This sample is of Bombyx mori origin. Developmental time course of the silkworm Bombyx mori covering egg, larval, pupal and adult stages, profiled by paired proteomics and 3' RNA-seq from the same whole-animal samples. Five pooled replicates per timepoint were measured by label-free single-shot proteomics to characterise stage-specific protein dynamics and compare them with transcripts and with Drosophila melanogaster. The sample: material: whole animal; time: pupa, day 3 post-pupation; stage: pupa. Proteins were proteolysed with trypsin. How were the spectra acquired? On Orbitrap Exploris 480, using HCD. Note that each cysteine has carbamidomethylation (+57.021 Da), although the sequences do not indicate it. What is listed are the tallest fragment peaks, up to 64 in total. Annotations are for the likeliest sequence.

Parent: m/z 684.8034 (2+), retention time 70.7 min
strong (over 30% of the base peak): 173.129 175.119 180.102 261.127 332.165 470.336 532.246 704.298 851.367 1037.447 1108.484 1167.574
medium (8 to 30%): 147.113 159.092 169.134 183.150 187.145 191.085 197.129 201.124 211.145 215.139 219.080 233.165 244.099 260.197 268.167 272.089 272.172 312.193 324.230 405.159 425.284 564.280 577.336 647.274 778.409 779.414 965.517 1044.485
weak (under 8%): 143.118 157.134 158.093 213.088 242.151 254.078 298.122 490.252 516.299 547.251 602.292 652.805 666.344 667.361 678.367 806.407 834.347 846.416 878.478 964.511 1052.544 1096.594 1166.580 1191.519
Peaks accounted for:
175.119 → y1 +R
532.246 → y4 +NQD
647.274 → y5 +D
704.298 → y6 +G
851.367 → y7 +F
1037.447 → y8 +W
1108.484 → y9 +A
261.127 → b2 +IM(ox)
332.165 → b3 +A
158.093 → y1-NH3
834.347 → y7-NH3
1191.519 → y10-CH4SO
197.129 → b2-CH4SO
268.167 → b3-CH4SO
652.805 → precursor-CH4SO^2
191.085 → int M(ox)A-CO
219.080 → int M(ox)A
405.159 → int M(ox)AW
159.092 → W immonium
First choice: IM(ox)AWFGDNQDR
P(correct): 0.99
Modified residues: oxidation on M2
Chemical formula: C59H85N17O19S
Monoisotopic mass: 1367.5928 Da
Explained intensity: 48%
Precursor neutral mass: 1367.592 Da